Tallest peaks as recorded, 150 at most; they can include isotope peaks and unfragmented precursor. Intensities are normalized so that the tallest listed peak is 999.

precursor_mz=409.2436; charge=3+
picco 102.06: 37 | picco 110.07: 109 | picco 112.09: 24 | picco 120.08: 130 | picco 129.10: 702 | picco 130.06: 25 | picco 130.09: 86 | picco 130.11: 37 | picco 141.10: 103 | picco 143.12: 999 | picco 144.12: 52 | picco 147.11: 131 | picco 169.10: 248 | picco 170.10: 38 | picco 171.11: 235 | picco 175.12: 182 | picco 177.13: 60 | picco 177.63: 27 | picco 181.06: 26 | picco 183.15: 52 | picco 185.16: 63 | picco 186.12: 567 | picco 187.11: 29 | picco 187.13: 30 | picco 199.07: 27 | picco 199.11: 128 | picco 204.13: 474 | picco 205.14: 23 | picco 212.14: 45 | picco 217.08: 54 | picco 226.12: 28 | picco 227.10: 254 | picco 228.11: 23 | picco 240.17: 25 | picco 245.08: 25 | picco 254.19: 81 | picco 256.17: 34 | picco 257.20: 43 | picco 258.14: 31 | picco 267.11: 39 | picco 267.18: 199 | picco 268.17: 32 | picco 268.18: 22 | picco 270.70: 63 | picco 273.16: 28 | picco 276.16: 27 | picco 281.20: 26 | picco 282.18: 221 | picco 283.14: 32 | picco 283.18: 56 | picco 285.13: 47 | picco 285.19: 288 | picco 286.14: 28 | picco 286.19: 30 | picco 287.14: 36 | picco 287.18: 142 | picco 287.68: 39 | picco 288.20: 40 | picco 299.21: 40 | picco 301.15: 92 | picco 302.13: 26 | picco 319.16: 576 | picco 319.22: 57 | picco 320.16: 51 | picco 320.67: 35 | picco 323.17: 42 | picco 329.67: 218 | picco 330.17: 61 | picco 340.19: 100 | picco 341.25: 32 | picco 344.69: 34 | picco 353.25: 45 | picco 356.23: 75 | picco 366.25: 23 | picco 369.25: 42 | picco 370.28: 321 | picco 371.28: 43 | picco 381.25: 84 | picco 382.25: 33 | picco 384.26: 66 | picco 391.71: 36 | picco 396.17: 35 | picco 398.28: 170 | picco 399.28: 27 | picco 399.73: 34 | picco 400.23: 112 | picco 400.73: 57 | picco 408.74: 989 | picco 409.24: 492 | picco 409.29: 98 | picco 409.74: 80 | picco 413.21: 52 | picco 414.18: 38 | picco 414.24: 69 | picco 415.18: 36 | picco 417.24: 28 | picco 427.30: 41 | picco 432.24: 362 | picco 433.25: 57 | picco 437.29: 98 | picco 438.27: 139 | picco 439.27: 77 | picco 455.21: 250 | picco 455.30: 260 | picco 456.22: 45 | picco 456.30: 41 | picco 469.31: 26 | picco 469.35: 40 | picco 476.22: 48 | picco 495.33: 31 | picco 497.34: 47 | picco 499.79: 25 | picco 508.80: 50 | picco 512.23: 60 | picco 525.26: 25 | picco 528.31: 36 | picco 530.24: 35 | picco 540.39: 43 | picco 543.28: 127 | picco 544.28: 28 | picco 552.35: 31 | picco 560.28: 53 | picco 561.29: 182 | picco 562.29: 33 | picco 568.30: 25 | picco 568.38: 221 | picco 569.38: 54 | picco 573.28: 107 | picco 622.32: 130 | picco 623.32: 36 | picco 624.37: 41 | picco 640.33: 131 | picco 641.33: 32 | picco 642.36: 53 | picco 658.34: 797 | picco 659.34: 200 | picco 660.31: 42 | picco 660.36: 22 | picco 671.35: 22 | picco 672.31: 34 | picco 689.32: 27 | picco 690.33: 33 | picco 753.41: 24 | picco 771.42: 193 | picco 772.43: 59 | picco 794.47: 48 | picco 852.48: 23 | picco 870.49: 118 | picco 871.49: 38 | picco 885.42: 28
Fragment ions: 147.11: y1 +K; 204.13: y2 +G; 319.16: y3 +N(+0.98); 432.24: y4 +L; 561.29: y5 +E; 658.34: y6 +P; 329.67: y6++; 771.42: y7 +I; 870.49: y8 +V; 499.79: y9++ +K; 528.31: y10++ +G; 171.11: b2 +AV; 356.23: b4 +GK; 455.30: b5 +V; 568.38: b6 +I; 794.47: b8 +PE; 129.10: y1-H2O; 130.09: y1-NH3; 186.12: y2-H2O; 187.11: y2-NH3; 301.15: y3-H2O; 302.13: y3-NH3; 414.24: y4-H2O; 543.28: y5-H2O; 640.33: y6-H2O; 753.41: y7-H2O; 852.48: y8-H2O; 437.29: b5-H2O; 438.27: b5-NH3; 143.12: a2; 427.30: a5; 540.39: a6; 409.24: p+++; 199.11: int(PE-CO); 227.10: int(PE); 285.19: int(VGK); 286.14: int(LN(+0.98)G); 340.19: int(IPE); 341.25: int(KVI); 384.26: int(VGKV); 398.28: int(GKVI); 415.18: int(ELN(+0.98)G); 455.21: int(PELN(+0.98)); 512.23: int(PELN(+0.98)G); 102.06: imm E; 130.11: y1-H2O isotope; 144.12: a2 isotope; 187.13: y2-H2O isotope; 205.14: y2 isotope; 228.11: int(PE) isotope; 286.19: int(VGK) isotope; 320.16: y3 isotope; 330.17: y6++ isotope; 399.28: int(GKVI) isotope; 433.25: y4 isotope; 439.27: b5-NH3 isotope; 456.22: int(PELN(+0.98)) isotope; 456.30: b5 isotope; 544.28: y5-H2O isotope; 562.29: y5 isotope; 569.38: b6 isotope; 641.33: y6-H2O isotope; 659.34: y6 isotope; 772.43: y7 isotope; 871.49: y8 isotope
Sequences that fit:
* AVGKVIPELN(+0.98)GK (confidence 0.99)
Mods: deamidation on N10 | Formula: C55H96N14O17 | Intensity explained: 63% | Bond coverage: 10 of 11 | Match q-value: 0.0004 | Species: Homo sapiens | Neutral mass: 1224.709 Da | Order not shown by the fragments: A1-V2

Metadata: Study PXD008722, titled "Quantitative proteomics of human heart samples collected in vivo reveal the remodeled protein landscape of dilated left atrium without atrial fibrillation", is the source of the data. Species sampled: Homo sapiens. Sample details: material: right atrium biopsy; clinical group: mitral valve regurgitation; fraction: 1. The protease used was trypsin. The measurements used Q Exactive as the mass spectrometer and HCD for fragmentation.